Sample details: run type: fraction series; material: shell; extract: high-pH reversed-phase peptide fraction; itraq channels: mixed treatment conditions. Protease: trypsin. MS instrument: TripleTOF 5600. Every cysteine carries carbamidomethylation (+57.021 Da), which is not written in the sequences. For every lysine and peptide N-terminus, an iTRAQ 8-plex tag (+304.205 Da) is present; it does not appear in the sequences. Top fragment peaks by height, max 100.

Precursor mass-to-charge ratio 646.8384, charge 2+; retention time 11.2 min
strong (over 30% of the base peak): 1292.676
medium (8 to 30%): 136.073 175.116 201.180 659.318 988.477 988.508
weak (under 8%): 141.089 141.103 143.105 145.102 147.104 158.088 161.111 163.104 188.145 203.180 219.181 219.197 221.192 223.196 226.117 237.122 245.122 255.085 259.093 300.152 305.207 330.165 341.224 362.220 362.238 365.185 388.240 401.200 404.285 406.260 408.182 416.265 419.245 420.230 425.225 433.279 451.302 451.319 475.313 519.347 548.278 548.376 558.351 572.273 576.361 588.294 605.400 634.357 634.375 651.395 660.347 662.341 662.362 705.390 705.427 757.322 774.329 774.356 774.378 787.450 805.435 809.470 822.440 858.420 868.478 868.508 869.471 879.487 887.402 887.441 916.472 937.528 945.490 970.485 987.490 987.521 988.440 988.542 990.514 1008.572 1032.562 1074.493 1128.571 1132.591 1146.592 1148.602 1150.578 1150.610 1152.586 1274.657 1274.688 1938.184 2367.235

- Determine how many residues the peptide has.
  8 residues in total.

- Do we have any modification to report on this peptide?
  No reportable modification.

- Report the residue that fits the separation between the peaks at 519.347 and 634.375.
  The match is aspartate (D): gap 115.028, residue mass 115.027.

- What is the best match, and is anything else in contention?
  TLDAYYSR
Assignment confidence: almost certain

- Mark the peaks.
  - 175.116: y1
- 659.318: y5
- 330.165: y5++
- 774.329: y6
- 887.441: y7
- 406.260: b1
- 519.347: b2
- 634.375: b3
- 868.478: b5
- 245.122: y2-NH3
- 408.182: y3-NH3
- 757.322: y6-NH3
- 136.073: imm. Y

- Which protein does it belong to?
  Vacuolar proton pump subunit B (Ahy_A09g041904, A0A445BE58), residues 493 to 500; number of other genes with the same peptide: 1.

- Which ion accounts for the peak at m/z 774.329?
  The peak at m/z 774.329 belongs to y6, i.e. the last 6 residues (DAYYSR), charge 1+.